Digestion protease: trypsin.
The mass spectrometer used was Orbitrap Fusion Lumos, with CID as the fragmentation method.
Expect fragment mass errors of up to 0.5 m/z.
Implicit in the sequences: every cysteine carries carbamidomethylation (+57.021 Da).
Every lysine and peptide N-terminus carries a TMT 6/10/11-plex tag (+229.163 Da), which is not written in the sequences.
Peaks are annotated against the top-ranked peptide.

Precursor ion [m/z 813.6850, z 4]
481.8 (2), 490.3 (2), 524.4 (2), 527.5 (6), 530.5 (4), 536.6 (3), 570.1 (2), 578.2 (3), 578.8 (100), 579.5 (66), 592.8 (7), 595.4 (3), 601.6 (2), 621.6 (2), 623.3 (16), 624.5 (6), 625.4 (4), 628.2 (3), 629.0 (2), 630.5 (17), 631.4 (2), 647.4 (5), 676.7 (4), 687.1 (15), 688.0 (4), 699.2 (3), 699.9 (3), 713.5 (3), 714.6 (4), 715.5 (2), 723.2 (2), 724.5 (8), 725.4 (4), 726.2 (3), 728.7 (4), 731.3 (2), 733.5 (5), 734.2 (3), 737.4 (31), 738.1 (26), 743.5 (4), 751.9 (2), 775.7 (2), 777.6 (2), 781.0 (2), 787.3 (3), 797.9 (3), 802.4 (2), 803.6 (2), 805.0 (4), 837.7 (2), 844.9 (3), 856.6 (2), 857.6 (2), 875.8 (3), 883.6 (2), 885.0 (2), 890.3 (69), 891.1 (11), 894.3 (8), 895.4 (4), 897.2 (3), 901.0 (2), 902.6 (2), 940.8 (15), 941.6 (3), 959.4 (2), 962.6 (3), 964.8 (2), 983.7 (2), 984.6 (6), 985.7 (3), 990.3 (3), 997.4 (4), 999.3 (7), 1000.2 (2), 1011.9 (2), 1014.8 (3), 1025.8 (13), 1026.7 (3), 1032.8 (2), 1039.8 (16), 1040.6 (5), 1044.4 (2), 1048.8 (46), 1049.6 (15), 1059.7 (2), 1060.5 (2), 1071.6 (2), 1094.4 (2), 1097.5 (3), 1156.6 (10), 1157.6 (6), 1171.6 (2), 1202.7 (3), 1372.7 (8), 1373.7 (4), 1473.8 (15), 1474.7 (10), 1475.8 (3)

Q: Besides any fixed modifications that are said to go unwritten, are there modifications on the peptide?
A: No.

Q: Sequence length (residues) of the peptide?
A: It contains 27 residues.

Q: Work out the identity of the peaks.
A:
647.4 y4
1156.6 y9
578.8 y9 2+
890.3 y15 2+
940.8 y16 2+ +T
1025.8 y18 2+ +GL
743.5 b5
856.6 b6 +L
984.6 b7 +Q
1071.6 b8 +S
1202.7 b9 +M
1372.7 b11 +GL
687.1 b11 2+
1473.8 b12 +T
737.4 b12 2+
894.3 b15 2+ +PES
1048.8 b18 2+ +PIV
1039.8 b18-H2O 2+
985.7 b7 iso1
1157.6 y9 iso1
1373.7 b11 iso1
1474.7 b12 iso1

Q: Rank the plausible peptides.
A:
- EAEALLQSMGLTPESPIVPPPMSPSSK	0.99

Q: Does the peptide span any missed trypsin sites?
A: The peptide contains none.

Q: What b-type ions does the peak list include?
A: b5, b6, b7, b8, b9, b11, b12, b15 and b18.

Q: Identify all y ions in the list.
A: y4, y9, y15, y16 and y18.